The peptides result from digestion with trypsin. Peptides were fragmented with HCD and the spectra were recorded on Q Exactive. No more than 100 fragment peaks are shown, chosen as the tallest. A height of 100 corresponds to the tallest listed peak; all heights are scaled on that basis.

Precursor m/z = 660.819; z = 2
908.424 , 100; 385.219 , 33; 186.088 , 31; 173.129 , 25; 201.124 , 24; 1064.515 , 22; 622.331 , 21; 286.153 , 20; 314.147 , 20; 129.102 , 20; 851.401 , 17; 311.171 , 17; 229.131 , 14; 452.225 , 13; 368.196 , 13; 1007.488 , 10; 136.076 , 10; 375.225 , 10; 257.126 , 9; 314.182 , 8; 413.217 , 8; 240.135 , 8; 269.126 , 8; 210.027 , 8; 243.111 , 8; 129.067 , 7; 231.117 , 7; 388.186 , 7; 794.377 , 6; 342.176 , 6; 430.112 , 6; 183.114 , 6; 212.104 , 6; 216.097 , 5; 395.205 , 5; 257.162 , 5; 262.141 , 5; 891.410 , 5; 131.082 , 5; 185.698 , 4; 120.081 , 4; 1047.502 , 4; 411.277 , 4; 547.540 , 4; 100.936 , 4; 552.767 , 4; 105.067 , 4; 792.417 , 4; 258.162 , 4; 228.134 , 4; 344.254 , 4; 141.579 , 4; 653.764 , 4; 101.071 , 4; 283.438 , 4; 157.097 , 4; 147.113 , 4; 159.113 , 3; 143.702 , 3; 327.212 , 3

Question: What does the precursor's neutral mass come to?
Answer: 1319.623 Da, obtained as 2 × (m/z − 1.00728).

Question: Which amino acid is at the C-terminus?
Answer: Tyrosine (Y).

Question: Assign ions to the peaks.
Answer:
  452.225 y3 +RNY
  622.331 y5 +GL
  794.377 y7 +GD
  851.401 y8 +G
  908.424 y9 +G
  1007.488 y10 +V
  1064.515 y11 +G
  129.067 b2 +AG
  186.088 b3 +G
  257.126 b4 +A
  314.147 b5 +G
  413.217 b6 +V
  395.205 b6-H2O
  101.071 a2
  229.131 a4
  286.153 a5
  385.219 a6
  129.102 internal GV-CO
  157.097 internal GV
  228.134 internal AGV
  243.111 internal GGAG
  327.212 internal GLR
  136.076 Y immonium

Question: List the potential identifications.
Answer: AGGAGVGGGDGLRNY
Match confidence: firm
Other possibilities: none close